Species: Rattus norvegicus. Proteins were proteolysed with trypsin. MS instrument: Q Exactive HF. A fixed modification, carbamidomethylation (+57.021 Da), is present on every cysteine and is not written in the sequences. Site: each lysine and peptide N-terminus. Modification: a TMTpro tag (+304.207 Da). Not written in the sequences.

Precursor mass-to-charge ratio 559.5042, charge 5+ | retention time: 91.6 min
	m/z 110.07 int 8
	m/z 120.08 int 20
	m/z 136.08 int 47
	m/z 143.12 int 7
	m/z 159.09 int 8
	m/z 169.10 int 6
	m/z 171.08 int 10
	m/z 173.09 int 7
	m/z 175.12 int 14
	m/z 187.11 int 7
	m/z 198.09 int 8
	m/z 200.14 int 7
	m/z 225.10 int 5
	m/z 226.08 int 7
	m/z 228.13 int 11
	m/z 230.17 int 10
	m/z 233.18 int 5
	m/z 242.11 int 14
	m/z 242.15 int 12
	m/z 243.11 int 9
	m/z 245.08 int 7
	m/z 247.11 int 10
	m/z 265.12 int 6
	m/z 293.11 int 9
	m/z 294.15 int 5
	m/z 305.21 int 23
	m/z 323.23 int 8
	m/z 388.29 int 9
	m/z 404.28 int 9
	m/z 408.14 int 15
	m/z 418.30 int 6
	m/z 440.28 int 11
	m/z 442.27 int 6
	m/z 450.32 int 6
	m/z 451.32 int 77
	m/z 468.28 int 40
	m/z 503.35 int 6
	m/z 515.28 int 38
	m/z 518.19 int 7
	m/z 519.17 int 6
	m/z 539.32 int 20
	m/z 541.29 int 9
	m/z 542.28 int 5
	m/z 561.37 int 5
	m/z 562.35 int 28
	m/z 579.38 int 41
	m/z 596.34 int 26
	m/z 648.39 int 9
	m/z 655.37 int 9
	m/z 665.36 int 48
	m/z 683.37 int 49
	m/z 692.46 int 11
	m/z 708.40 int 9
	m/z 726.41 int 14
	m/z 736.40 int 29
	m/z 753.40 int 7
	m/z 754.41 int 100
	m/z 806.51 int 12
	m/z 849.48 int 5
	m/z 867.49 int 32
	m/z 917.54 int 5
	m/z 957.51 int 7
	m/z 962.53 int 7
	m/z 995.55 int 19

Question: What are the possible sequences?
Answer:
1. YAGSALQYEDVSTAVQNLQK (prob. 99%)

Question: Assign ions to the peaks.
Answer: [(136.08, "immonium Y"), (169.10, "int. VS-H2O"), (173.09, "int. TA"), (187.11, "int. VS"), (200.14, "int. VQ-CO"), (228.13, "int. VQ"), (242.15, "int. LQ"), (243.11, "int. QN"), (245.08, "int. ED"), (265.12, "int. YE-CO"), (293.11, "int. YE"), (305.21, "cleaved tag"), (408.14, "int. YED"), (440.28, "a1"), (451.32, "y1"), (468.28, "b1"), (539.32, "b2"), (562.35, "y2-NH3"), (579.38, "y2"), (596.34, "b3"), (655.37, "a4"), (665.36, "b4-H2O"), (683.37, "b4"), (692.46, "y3"), (726.41, "a5"), (736.40, "b5-H2O"), (754.41, "b5"), (806.51, "y4"), (849.48, "b6-H2O"), (867.49, "b6"), (917.54, "y5-NH3"), (995.55, "b7")]

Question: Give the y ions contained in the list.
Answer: y1, y2, y3 and y4.

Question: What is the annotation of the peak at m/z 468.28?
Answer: m/z 468.28: b1, the first residue (Y), charge 1+.